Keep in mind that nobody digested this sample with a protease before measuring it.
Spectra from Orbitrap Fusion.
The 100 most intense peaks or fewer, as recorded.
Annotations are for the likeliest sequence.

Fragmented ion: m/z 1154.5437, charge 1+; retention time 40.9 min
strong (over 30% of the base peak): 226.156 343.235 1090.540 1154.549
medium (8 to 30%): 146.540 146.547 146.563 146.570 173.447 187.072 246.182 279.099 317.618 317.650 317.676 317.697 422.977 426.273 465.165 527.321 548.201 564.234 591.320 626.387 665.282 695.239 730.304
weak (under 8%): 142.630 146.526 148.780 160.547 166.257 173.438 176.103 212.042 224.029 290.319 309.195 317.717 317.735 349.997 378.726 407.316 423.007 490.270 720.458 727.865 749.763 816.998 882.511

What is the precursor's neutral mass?
It is 1153.536 Da, since (m/z − 1.00728) × 1 gives that value.

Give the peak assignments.
246.182 is y2 | 343.235 is y3 | 490.270 is y4 | 591.320 is y5 | 187.072 is b2 | 465.165 is b4 | 564.234 is b5 | 665.282 is b6 | 426.273 is y4-CH4SO | 527.321 is y5-CH4SO | 626.387 is y6-CH4SO | 1090.540 is parent-CH4SO | 1154.549 is parent

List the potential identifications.
1. GEYDVTM(+15.99)PKV [99%]

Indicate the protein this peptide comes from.
Neuroblast differentiation-associated protein AHNAK (AHNAK, Q09666), residues 834 to 843.

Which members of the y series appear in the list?
y2, y3, y4 and y5.